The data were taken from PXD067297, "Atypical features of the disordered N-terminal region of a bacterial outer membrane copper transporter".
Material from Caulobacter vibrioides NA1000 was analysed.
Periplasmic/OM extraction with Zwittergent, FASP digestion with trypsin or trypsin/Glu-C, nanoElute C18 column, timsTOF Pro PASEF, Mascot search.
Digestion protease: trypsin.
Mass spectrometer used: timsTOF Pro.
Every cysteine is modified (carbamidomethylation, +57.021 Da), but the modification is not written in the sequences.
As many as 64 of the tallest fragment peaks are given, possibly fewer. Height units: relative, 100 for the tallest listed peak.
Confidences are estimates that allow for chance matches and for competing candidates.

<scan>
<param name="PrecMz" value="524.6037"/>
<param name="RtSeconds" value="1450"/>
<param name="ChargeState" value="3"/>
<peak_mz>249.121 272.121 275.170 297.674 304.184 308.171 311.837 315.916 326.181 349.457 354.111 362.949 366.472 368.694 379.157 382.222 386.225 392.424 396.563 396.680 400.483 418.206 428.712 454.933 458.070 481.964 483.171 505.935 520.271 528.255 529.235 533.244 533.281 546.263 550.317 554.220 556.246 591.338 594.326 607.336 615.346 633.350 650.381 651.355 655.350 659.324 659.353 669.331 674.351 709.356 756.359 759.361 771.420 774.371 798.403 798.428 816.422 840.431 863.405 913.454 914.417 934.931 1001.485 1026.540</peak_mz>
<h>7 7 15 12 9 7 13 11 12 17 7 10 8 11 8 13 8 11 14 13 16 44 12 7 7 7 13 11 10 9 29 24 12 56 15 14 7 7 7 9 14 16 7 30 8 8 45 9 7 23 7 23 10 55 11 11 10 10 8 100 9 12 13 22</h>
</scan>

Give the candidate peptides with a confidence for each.
GPARPATFDIQDGAR (confidence 99%)

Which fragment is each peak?
418.206 -> y4, 546.263 -> y5, 659.353 -> y6, 774.371 -> y7, 709.356 -> y13++, 382.222 -> b4, 550.317 -> b6, 651.355 -> b7, 326.181 -> b7++, 798.428 -> b8, 913.454 -> b9, 1026.540 -> b10, 528.255 -> y5-H2O, 529.235 -> y5-NH3, 756.359 -> y7-H2O, 533.281 -> b6-NH3, 633.350 -> b7-H2O

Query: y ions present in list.
y4, y5, y6, y7 and y13.